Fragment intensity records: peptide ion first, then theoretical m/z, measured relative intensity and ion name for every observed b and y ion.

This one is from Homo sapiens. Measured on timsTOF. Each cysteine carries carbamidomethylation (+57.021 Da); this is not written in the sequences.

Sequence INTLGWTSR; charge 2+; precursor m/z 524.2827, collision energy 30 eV
1) x=934.47 y=48 [y8]
2) x=873.45 y=38 [b8]
3) x=820.43 y=100 [y7]
4) x=786.41 y=32 [b7]
5) x=719.38 y=82 [y6]
6) x=685.37 y=20 [b6]
7) x=606.30 y=97 [y5]
8) x=549.28 y=21 [y4]
9) x=499.29 y=15 [b5]
10) x=442.27 y=24 [b4]
11) x=363.20 y=29 [y3]
12) x=329.18 y=55 [b3]
13) x=262.15 y=27 [y2]
14) x=228.13 y=38 [b2]

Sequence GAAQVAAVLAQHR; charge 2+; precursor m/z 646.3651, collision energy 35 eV
1) x=1163.66 y=21 [y11]
2) x=1092.63 y=17 [y10]
3) x=964.57 y=35 [y9]
4) x=865.50 y=74 [y8]
5) x=794.46 y=100 [y7]
6) x=723.43 y=19 [y6]
7) x=668.37 y=35 [b8]
8) x=624.36 y=37 [y5]
9) x=569.30 y=21 [b7]
10) x=511.27 y=47 [y4]
11) x=498.27 y=17 [b6]
12) x=440.24 y=21 [y3]
13) x=427.23 y=71 [b5]
14) x=328.16 y=39 [b4]

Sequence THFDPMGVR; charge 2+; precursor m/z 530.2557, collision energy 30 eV
1) x=958.46 y=6 [y8]
2) x=885.39 y=5 [b8]
3) x=821.40 y=23 [y7]
4) x=729.30 y=8 [b6]
5) x=674.33 y=43 [y6]
6) x=559.30 y=100 [y5]
7) x=501.21 y=27 [b4]
8) x=462.25 y=5 [y4]
9) x=386.18 y=7 [b3]
10) x=331.21 y=10 [y3]
11) x=239.11 y=49 [b2]

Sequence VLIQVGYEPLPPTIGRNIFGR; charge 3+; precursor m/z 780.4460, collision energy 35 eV
1) x=1064.09 y=100 [y19++]
2) x=1007.55 y=74 [y18++]
3) x=999.55 y=42 [b9]
4) x=902.50 y=54 [b8]
5) x=865.47 y=34 [y15++]
6) x=326.24 y=47 [b3]
7) x=213.16 y=48 [b2]

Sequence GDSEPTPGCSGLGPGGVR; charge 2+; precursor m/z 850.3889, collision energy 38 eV
1) x=1311.65 y=86 [y14]
2) x=1215.49 y=29 [b13]
3) x=1214.59 y=44 [y13]
4) x=1158.47 y=23 [b12]
5) x=1113.55 y=35 [y12]
6) x=1016.49 y=31 [y11]
7) x=901.34 y=36 [b9]
8) x=799.44 y=22 [y9]
9) x=712.41 y=24 [y8]
10) x=587.23 y=60 [b6]
11) x=542.30 y=43 [y6]
12) x=486.18 y=38 [b5]
13) x=485.28 y=76 [y5]
14) x=389.13 y=100 [b4]
15) x=331.21 y=56 [y3]

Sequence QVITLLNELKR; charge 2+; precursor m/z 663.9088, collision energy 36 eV
1) x=1198.75 y=19 [y10]
2) x=1099.68 y=22 [y9]
3) x=986.60 y=43 [y8]
4) x=885.55 y=21 [y7]
5) x=772.47 y=100 [y6]
6) x=668.43 y=21 [b6]
7) x=659.38 y=48 [y5]
8) x=555.35 y=29 [b5]
9) x=545.34 y=34 [y4]
10) x=442.27 y=52 [b4]
11) x=341.22 y=44 [b3]

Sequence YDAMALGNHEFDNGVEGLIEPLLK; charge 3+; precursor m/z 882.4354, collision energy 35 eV
1) x=1535.62 y=24 [b14]
2) x=1241.62 y=33 [y23++]
3) x=1184.10 y=57 [y22++]
4) x=1167.70 y=26 [y11]
5) x=1137.01 y=30 [b21++]
6) x=1110.68 y=34 [y10]
7) x=1088.49 y=22 [b20++]
8) x=1083.07 y=44 [y20++]
9) x=1047.55 y=57 [y19++]
10) x=1023.96 y=24 [b19++]
11) x=1011.61 y=31 [y9]
12) x=991.00 y=40 [y18++]
13) x=973.42 y=20 [b9]
14) x=967.42 y=35 [b18++]
15) x=910.88 y=54 [b17++]
16) x=882.57 y=43 [y8]
17) x=882.37 y=67 [b16++]
18) x=825.54 y=43 [y7]
19) x=817.85 y=67 [b15++]
20) x=772.42 y=80 [y14++]
21) x=768.31 y=98 [b14++]
22) x=739.80 y=57 [b13++]
23) x=722.32 y=53 [b7]
24) x=712.46 y=51 [y6]
25) x=665.30 y=25 [b6]
26) x=641.37 y=100 [y12++]
27) x=599.38 y=75 [y5]
28) x=555.84 y=62 [y10++]
29) x=552.21 y=48 [b5]
30) x=487.21 y=46 [b9++]
31) x=481.18 y=63 [b4]
32) x=470.33 y=67 [y4]
33) x=350.13 y=45 [b3]
34) x=279.10 y=44 [b2]